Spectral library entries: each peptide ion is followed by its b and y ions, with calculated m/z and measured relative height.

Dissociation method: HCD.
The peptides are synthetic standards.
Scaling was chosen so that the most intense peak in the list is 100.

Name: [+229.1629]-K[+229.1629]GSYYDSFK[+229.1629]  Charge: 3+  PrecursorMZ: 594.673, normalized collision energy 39
294.2177=6.0 <b1++>
322.7284=5.0 <b2++>
366.2444=27.0 <b3++>
376.2757=40.0 <y1>
447.7761=23.0 <b4++>
523.3442=18.0 <y2>
529.3077=13.0 <b5++>
586.8212=100.0 <b6++>
587.4281=6.0 <b1>
610.3762=68.0 <y3>
630.3373=24.0 <b7++>
703.8715=7.0 <b8++>
725.4031=28.0 <y4>
731.4816=5.0 <b3>
888.4664=15.0 <y5>
894.5449=3.0 <b4>
1051.5298=4.0 <y6>
1138.5618=3.0 <y7>
1172.6353=8.0 <b6>
1195.5833=7.0 <y8>

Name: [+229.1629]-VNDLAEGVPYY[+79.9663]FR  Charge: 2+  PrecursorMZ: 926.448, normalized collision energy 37
175.1190=33.0 <y1>
322.1874=8.0 <y2>
329.2386=44.0 <b1>
443.2816=14.0 <b2>
558.3085=100.0 <b3>
565.2170=5.0 <y3>
671.3926=23.0 <b4>
742.4297=22.0 <b5>
825.3331=59.0 <y5>
871.4723=19.0 <b6>
924.4016=7.0 <y6>
928.4937=46.0 <b7>
981.4230=30.0 <y7>
1027.5621=30.0 <b8>
1110.4656=4.0 <y8>
1181.5027=11.0 <y9>
1287.6782=2.0 <b10>
1294.5868=22.0 <y10>
1409.6138=4.0 <y11>
1523.6566=8.0 <y12>

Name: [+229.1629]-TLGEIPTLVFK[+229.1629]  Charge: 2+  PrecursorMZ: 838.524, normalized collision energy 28
331.2179=24.0 <b1>
376.2757=26.0 <y1>
444.3019=25.0 <b2>
467.3022=2.0 <y6++>
501.3234=8.0 <b3>
523.3442=34.0 <y2>
622.4125=15.0 <y3>
630.3660=51.0 <b4>
673.4183=1.0 <y10++>
735.4966=5.0 <y4>
743.4501=100.0 <b5>
933.5970=94.0 <y6>
941.5505=4.0 <b7>
1046.6812=14.0 <y7>
1054.6345=8.0 <b8>
1153.7030=11.0 <b9>
1175.7238=3.0 <y8>
1232.7452=13.0 <y9>
1300.7714=5.0 <b10>
1345.8292=8.0 <y10>

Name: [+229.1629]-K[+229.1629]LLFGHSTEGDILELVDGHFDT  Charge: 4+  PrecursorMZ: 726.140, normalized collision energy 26
120.0655=3.0 <y1>
382.1609=1.0 <y3>
395.6719=2.0 <y7++>
414.5972=2.0 <b7+++>
448.2798=2.0 <b8+++>
452.2140=3.0 <y8++>
491.2939=7.0 <b9+++>
510.3011=3.0 <b10+++>
516.7353=2.0 <y9++>
519.2198=3.0 <y4>
548.6434=100.0 <b11+++>
573.2773=2.0 <y10++>
576.2413=8.0 <y5>
577.8762=5.0 <b6++>
586.3381=62.0 <b12+++>
624.0328=33.0 <b13+++>
667.0470=68.0 <b14+++>
671.9160=2.0 <b8++>
691.2682=23.0 <y6>
704.7417=12.0 <b15+++>
736.4373=3.0 <b9++>
776.1068=3.0 <b17+++>
790.3366=29.0 <y7>
822.4615=33.0 <b11++>
879.0035=32.0 <b12++>
903.4207=22.0 <y8>
928.1654=9.0 <b21+++>
935.5456=9.0 <b13++>
1000.0668=16.0 <b14++>
1032.4633=21.0 <y9>
1056.6089=3.0 <b15++>
1145.5474=11.0 <y10>

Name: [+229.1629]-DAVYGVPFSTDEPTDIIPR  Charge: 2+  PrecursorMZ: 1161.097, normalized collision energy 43
175.1190=16.0 <y1>
272.1717=38.0 <y2>
345.1971=70.0 <b1>
385.2558=9.0 <y3>
416.2343=100.0 <b2>
498.3398=65.0 <y4>
515.3027=61.0 <b3>
528.2720=2.0 <y9++>
613.3668=4.0 <y5>
678.3660=28.0 <b4>
735.3875=58.0 <b5>
811.4672=23.0 <y7>
834.4559=16.0 <b6>
940.5098=16.0 <y8>
1055.5367=1.0 <y9>
1243.6165=2.0 <y11>
1390.6849=1.0 <y12>
1487.7377=6.0 <y13>

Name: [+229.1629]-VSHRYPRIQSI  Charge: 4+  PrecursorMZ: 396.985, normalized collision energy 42
110.0706=52.0 <imm H>
132.1019=28.0 <y1>
219.1339=8.0 <y2>
277.1684=9.0 <b3++>
291.5028=7.0 <b5+++>
329.2386=44.0 <b1>
355.2190=50.0 <b4++>
375.8875=100.0 <b7+++>
413.5822=11.0 <b8+++>
416.2707=54.0 <b2>
436.7506=20.0 <b5++>
456.2684=11.0 <b9+++>
485.2770=15.0 <b6++>
553.3296=13.0 <b3>
619.8696=17.0 <b8++>

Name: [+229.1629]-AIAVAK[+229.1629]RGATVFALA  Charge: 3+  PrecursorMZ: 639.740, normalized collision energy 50
203.1390=27.0 <y2>
301.2073=100.0 <b1>
414.2914=64.0 <b2>
485.3285=91.0 <b3>
506.8496=19.0 <b6++>
584.3969=43.0 <b4>
584.9001=8.0 <b7++>
613.4109=8.0 <b8++>
648.9294=12.0 <b9++>
655.4340=18.0 <b5>
699.4533=28.0 <b10++>
748.9875=13.0 <b11++>

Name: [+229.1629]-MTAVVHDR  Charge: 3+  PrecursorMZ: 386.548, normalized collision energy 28
175.1190=30.0 <y1>
214.1060=50.0 <y3++>
263.6403=16.0 <y4++>
290.1459=53.0 <y2>
313.1745=3.0 <y5++>
361.2107=6.0 <b1>
427.2048=72.0 <y3>
462.2584=28.0 <b2>
492.2627=18.0 <b7++>
526.2732=34.0 <y4>
533.2955=100.0 <b3>
625.3416=5.0 <y5>
632.3639=63.0 <b4>
731.4323=12.0 <b5>

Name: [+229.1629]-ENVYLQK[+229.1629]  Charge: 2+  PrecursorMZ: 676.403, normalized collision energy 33
359.2128=79.0 <b1>
376.2757=88.0 <y1>
473.2557=70.0 <b2>
504.3343=80.0 <y2>
572.3242=95.0 <b3>
617.4184=70.0 <y3>
735.3875=77.0 <b4>
780.4817=100.0 <y4>
848.4716=56.0 <b5>
879.5501=25.0 <y5>
976.5301=37.0 <b6>
993.5930=46.0 <y6>

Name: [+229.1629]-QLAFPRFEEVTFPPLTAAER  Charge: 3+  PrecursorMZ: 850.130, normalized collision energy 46
120.0811=100.0 <imm F>
175.1190=64.0 <y1>
304.1616=7.0 <y2>
358.2288=59.0 <b1>
375.1987=6.0 <y3>
379.2138=2.0 <y7++>
427.7402=2.0 <y8++>
446.2358=11.0 <y4>
471.3128=41.0 <b2>
471.7898=7.0 <b6++>
542.3500=74.0 <b3>
547.2834=14.0 <y5>
601.3324=2.0 <y11++>
609.8453=8.0 <b8++>
660.3675=19.0 <y6>
674.3666=25.0 <b9++>
689.4184=54.0 <b4>
723.9008=10.0 <b10++>
757.4203=23.0 <y7>
774.4246=18.0 <b11++>
786.4711=2.0 <b5>
847.9588=5.0 <b12++>
854.4730=26.0 <y8>
1001.5414=6.0 <y9>
1102.5891=7.0 <y10>
1201.6576=5.0 <y11>
1330.7002=3.0 <y12>
1347.7258=3.0 <b9>

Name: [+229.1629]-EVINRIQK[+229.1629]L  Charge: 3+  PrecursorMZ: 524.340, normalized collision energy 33
132.1019=6.0 <y1>
309.2128=9.0 <y3++>
359.2128=51.0 <b1>
365.7549=9.0 <y4++>
421.2583=99.0 <b5++>
443.8054=9.0 <y5++>
458.2812=84.0 <b2>
477.8003=5.0 <b6++>
489.3598=79.0 <y2>
500.8269=14.0 <y6++>
541.8296=13.0 <b7++>
557.3689=24.0 <y7++>
571.3653=83.0 <b3>
606.9031=76.0 <y8++>
617.4184=100.0 <y3>
685.4082=18.0 <b4>
730.5024=47.0 <y4>

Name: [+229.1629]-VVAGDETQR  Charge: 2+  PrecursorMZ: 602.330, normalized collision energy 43
175.1190=98.0 <y1>
303.1775=11.0 <y2>
329.2386=95.0 <b1>
404.2252=45.0 <y3>
428.3070=62.0 <b2>
499.3441=31.0 <b3>
533.2678=92.0 <y4>
556.3656=20.0 <b4>
648.2947=6.0 <y5>
671.3926=100.0 <b5>
705.3162=12.0 <y6>
776.3533=27.0 <y7>
800.4351=40.0 <b6>
875.4218=44.0 <y8>
901.4828=9.0 <b7>

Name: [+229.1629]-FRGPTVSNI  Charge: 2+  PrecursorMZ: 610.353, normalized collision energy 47
132.1019=37.5 <y1>
246.1448=25.0 <y2>
333.1768=6.2 <y3>
344.2106=21.9 <b4++>
377.2386=81.2 <b1>
394.7345=100.0 <b5++>
432.2453=6.2 <y4>
444.2687=31.2 <b6++>
487.7847=53.1 <b7++>
533.3397=43.8 <b2>
544.8062=21.9 <b8++>
590.3612=15.6 <b3>
630.3457=6.2 <y6>
687.4139=9.4 <b4>
788.4617=43.8 <b5>
887.5300=9.4 <b6>
974.5621=6.2 <b7>
1088.6050=6.2 <b8>